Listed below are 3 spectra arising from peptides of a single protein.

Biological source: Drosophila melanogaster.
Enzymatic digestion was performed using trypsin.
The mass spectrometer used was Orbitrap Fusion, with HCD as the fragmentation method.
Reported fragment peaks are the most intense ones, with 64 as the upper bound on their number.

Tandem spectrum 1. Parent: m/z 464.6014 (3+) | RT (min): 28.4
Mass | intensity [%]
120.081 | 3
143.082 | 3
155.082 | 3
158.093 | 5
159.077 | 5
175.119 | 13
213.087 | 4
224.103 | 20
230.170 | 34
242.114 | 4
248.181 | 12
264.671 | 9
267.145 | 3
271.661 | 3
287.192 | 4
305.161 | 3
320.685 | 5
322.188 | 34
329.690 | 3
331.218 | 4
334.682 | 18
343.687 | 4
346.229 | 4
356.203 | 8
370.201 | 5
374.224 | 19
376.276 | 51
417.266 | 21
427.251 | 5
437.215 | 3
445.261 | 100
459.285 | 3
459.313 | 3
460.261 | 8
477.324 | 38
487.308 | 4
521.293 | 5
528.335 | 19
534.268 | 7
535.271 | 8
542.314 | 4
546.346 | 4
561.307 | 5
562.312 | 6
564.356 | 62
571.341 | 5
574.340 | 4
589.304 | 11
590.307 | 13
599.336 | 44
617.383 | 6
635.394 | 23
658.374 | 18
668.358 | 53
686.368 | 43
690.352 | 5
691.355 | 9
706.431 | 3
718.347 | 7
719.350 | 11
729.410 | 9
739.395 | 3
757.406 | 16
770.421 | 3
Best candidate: (+229.16)-GSAPGSAASTK(+229.16), high
What each peak is: 143.082 is int(AA), 155.082 is int(PG), 159.077 is int(SA), 224.103 is int(PGS-H2O), 230.170 is intact tag, 242.114 is int(PGS), 287.192 is b(1), 346.229 is a(2), 374.224 is b(2), 376.276 is y(1), 417.266 is a(3), 427.251 is b(3)-H2O, 445.261 is b(3), 459.313 is y(2)-H2O, 477.324 is y(2), 542.314 is b(4), 546.346 is y(3)-H2O, 564.356 is y(3), 571.341 is a(5), 599.336 is b(5), 617.383 is y(4)-H2O, 635.394 is y(4), 658.374 is a(6), 668.358 is b(6)-H2O, 686.368 is b(6), 706.431 is y(5), 729.410 is a(7), 739.395 is b(7)-H2O, 757.406 is b(7)

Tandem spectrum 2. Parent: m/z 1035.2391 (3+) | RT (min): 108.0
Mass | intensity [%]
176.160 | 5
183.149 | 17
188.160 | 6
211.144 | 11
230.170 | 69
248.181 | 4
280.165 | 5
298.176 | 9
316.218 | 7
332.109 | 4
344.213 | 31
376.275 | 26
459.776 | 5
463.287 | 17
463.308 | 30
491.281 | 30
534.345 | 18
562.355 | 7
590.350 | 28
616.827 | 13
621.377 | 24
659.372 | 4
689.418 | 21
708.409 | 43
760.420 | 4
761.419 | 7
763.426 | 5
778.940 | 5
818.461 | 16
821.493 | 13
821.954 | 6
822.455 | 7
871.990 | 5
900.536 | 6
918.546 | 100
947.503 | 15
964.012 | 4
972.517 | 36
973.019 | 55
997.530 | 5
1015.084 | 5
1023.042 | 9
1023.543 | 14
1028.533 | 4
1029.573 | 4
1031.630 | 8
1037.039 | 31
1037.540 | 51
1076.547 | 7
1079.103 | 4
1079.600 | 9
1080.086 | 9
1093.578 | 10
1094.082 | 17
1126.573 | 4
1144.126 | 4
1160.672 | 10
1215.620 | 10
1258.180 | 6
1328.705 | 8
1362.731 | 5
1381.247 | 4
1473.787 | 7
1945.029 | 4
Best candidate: (+229.16)-NFVVEEERLPISVSDEIPLSSASK(+229.16), high
What each peak is: 183.149 is int(LP-CO), 211.144 is int(LP), 230.170 is intact tag, 280.165 is int(PIS-H2O), 298.176 is int(PIS), 316.218 is a(1), 332.109 is int(SDE), 344.213 is b(1), 376.275 is y(1), 459.776 is y(7)++, 463.287 is a(2), 463.308 is y(2), 491.281 is b(2), 534.345 is y(3), 562.355 is a(3), 590.350 is b(3), 616.827 is b(8)++, 621.377 is y(4), 689.418 is b(4), 708.409 is y(5), 818.461 is b(5), 821.493 is y(6), 821.954 is b(12)++, 822.455 is y(14)-H2O++, 900.536 is y(7)-H2O, 918.546 is y(7), 947.503 is b(6), 964.012 is b(15)-NH3++, 972.517 is b(15)++, 973.019 is b(15)++ M+1, 1028.533 is b(16)-NH3++, 1031.630 is y(8), 1037.039 is b(16)++, 1037.540 is b(16)++ M+1, 1076.547 is b(7), 1079.103 is y(18)++, 1079.600 is y(18)++ M+1, 1093.578 is b(17)++, 1094.082 is b(17)++ M+1, 1160.672 is y(9), 1215.620 is b(8)-NH3, 1328.705 is b(9)-NH3, 1362.731 is y(11)

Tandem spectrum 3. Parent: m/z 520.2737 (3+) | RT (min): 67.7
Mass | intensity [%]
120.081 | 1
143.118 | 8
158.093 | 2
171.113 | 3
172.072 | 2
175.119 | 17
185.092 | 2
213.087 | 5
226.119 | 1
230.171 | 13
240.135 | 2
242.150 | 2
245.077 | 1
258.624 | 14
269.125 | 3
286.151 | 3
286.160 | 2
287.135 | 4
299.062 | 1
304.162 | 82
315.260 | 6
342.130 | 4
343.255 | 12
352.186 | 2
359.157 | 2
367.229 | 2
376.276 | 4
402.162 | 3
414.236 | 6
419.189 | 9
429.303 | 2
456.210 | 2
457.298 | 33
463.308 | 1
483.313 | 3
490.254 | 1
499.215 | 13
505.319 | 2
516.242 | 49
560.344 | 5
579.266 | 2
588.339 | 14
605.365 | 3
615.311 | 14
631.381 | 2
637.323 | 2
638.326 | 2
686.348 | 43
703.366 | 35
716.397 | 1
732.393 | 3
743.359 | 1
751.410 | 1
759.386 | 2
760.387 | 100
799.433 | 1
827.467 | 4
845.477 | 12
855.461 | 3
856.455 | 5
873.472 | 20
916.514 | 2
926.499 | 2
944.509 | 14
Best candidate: (+229.16)-INMDGIAVPDER, high
What each peak is: 143.118 is int(GI-CO), 158.093 is y(1)-NH3, 171.113 is int(GI), 175.119 is y(1), 185.092 is int(PD-CO), 213.087 is int(PD), 230.171 is intact tag, 242.150 is int(GIA), 245.077 is int(DE), 258.624 is y(4)++, 286.151 is y(2)-H2O, 287.135 is y(2)-NH3, 304.162 is y(2), 315.260 is a(1), 342.130 is int(PDE), 343.255 is b(1), 402.162 is y(3)-NH3, 419.189 is y(3), 429.303 is a(2), 457.298 is b(2), 499.215 is y(4)-NH3, 516.242 is y(4), 560.344 is a(3), 588.339 is b(3), 615.311 is y(5), 686.348 is y(6), 703.366 is b(4), 732.393 is a(5), 743.359 is b(5)-NH3, 760.387 is b(5), 799.433 is y(7), 845.477 is a(6), 855.461 is b(6)-H2O, 856.455 is y(8), 873.472 is b(6), 916.514 is a(7), 926.499 is b(7)-H2O, 944.509 is b(7)

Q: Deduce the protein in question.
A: 205 kDa microtubule-associated protein (Map205, P23226).

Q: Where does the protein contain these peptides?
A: INMDGIAVPDER (291-302), NFVVEEERLPISVSDEIPLSSASK (690-713), GSAPGSAASTK (961-971).

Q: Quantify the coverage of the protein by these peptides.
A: 47 of 1185 residues; coverage 4%.